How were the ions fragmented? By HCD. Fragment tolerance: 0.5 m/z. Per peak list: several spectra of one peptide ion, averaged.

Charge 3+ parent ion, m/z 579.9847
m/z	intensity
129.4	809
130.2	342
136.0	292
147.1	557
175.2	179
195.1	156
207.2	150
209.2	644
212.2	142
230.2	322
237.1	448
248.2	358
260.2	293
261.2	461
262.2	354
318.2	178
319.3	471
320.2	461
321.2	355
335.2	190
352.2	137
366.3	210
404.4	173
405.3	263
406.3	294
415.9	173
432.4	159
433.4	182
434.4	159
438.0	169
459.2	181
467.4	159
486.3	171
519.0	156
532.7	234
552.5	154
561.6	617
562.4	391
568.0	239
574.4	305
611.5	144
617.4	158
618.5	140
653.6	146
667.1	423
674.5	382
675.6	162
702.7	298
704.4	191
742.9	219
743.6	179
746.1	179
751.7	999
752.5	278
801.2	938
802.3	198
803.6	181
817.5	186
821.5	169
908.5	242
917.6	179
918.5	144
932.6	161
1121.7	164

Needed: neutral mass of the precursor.
Subtract 1.00728 from the m/z and multiply the result by 3: 1736.932 Da.

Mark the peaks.
147.1 [y1]; 209.2 [a2]; 230.2 [y2-H2O]; 237.1 [b2]; 248.2 [y2]; 318.2 [y3-NH3]; 335.2 [y3]; 366.3 [b6^2]; 406.3 [y4]; 415.9 [b7^2]; 459.2 [b8^2]; 532.7 [b9^2]; 561.6 [b10^2]; 574.4 [precursor-H2O^3]; 617.4 [y6]; 667.1 [b12^2]; 674.5 [y7]; 675.6 [y7 13C]; 702.7 [b13^2]; 746.1 [b14^2]; 751.7 [y14^2]; 801.2 [y15^2]; 821.5 [y8]; 908.5 [y9]; 917.6 [b8]; 1121.7 [b10]

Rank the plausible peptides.
HVQRPLVSFGPNASTK (very strong, 99%)

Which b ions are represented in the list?
b2, b6, b7, b8, b9, b10, b12, b13 and b14.

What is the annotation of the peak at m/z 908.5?
The peak at m/z 908.5 comes from y9, that is, the last 9 residues (SFGPNASTK), charge 1+.